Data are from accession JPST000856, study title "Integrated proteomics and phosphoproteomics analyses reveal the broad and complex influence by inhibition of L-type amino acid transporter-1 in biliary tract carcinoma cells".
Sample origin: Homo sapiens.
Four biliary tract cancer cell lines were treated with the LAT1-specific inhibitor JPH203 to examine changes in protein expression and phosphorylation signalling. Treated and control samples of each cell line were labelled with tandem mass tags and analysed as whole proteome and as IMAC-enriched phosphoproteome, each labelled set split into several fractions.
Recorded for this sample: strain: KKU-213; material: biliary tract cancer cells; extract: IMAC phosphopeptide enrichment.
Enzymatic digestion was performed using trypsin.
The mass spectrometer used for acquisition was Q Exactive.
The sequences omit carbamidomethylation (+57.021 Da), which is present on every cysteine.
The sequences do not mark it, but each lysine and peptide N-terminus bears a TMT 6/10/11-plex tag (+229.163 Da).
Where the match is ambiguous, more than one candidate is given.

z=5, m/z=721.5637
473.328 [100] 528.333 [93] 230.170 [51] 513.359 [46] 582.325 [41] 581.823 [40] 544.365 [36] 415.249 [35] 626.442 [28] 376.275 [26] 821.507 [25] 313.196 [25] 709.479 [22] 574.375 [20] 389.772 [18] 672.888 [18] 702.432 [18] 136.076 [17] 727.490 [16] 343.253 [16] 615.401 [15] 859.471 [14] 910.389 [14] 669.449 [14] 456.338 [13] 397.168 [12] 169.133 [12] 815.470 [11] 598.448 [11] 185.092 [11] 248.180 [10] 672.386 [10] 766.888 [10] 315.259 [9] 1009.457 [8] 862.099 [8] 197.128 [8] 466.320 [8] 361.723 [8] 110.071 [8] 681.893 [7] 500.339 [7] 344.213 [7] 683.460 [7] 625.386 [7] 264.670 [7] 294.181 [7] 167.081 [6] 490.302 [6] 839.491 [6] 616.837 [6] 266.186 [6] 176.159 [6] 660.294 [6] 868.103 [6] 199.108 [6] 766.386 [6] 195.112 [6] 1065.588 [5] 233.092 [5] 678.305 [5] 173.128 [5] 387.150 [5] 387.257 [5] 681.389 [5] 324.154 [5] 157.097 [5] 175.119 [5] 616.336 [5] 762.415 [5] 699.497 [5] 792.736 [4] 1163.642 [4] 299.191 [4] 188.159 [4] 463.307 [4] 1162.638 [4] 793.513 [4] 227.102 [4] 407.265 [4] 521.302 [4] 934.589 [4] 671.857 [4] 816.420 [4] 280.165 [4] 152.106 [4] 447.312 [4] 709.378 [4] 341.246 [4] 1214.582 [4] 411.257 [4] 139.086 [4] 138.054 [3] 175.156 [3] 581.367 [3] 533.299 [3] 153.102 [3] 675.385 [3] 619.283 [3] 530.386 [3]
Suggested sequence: LLGLTPPEGGAGDRS[Phospho]EEEAS[Phospho]STEKPTK, less likely, 25%; alternatively LLGLTPPEGGAGDRS[Phospho]EEEASS[Phospho]TEKPTK, less likely, 20%; alternatively LLGLTPPEGGAGDRSEEEAS[Phospho]S[Phospho]TEKPTK, less likely, 15%; alternatively LLGLT[Phospho]PPEGGAGDRSEEEAS[Phospho]STEKPTK, less likely, 5%
Positional isomers that this scan does not fully resolve.
Ion assignments for the first candidate: [(230.170, "intact tag"), (315.259, "a1"), (343.253, "b1"), (376.275, "y1"), (456.338, "b2"), (466.320, "y4²⁺"), (513.359, "b3"), (574.375, "y3"), (581.367, "y6²⁺"), (598.448, "a4"), (626.442, "b4"), (699.497, "a5"), (709.479, "b5-H2O"), (727.490, "b5")]